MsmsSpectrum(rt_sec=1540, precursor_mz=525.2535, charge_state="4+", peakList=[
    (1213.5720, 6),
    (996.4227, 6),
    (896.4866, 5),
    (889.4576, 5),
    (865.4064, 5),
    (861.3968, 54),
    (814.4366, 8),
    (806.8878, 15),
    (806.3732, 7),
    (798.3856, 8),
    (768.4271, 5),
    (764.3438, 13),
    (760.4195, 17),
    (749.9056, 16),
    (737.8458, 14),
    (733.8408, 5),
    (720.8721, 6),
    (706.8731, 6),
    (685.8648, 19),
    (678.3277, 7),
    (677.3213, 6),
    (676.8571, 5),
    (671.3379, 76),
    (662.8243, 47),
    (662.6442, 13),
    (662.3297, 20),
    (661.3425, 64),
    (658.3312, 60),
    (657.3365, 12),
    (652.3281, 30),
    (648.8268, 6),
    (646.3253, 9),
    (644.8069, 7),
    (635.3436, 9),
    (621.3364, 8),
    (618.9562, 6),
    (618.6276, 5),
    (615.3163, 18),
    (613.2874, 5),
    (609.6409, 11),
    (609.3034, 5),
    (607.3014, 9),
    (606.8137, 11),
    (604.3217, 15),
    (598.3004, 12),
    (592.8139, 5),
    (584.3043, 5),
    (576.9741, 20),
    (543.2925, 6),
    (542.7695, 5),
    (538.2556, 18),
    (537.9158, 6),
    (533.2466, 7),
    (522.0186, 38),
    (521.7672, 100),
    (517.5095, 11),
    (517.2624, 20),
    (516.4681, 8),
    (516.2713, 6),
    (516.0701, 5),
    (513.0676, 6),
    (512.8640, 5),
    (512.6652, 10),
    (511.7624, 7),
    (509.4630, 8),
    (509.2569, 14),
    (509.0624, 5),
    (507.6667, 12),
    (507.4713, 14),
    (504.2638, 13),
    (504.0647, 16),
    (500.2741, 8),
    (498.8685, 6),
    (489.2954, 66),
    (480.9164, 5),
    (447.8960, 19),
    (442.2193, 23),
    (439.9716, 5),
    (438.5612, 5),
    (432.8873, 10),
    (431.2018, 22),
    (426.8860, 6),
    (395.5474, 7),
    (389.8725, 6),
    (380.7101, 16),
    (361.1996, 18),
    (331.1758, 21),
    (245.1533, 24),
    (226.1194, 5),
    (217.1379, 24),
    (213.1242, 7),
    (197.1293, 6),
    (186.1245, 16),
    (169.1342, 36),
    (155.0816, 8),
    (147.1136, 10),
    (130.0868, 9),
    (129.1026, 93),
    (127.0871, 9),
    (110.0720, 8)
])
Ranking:
1. LMELHGEGGGAGKPSSDEAGAK - high, 90%
Modifications: none
Molecular formula: C86H140N26O33S
Mass error: +2.5 ppm
Bonds covered: 7 of 21
Marked peaks: immonium H = 110.07, y1-H2O = 129.10, y1-NH3 = 130.09, y1 = 147.11, a2 = 217.14, y9 2+ = 431.20, y18 3+ = 537.92, y14-H2O 2+ = 607.30, y20 3+ = 618.63, y20 3+ iso1 = 618.96, y15 2+ = 644.81, y17 2+ = 737.85, y8 = 764.34, y18 2+ = 806.37, y9 = 861.40, y14-H2O = 1213.57

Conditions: The study's record names Anolis carolinensis and Pogona vitticeps. The study tests whether genes linked to claws (hair keratin homologs and epidermal differentiation complex genes EDYM1 and EDCCs) are expressed as proteins in lizard claws. Claws or claw-bearing toes and skin of the green anole and bearded dragon were compared by shotgun proteomics. Recorded for this sample: material: back skin. The digestion used trypsin. Acquisition: HCD on Orbitrap Exploris 480.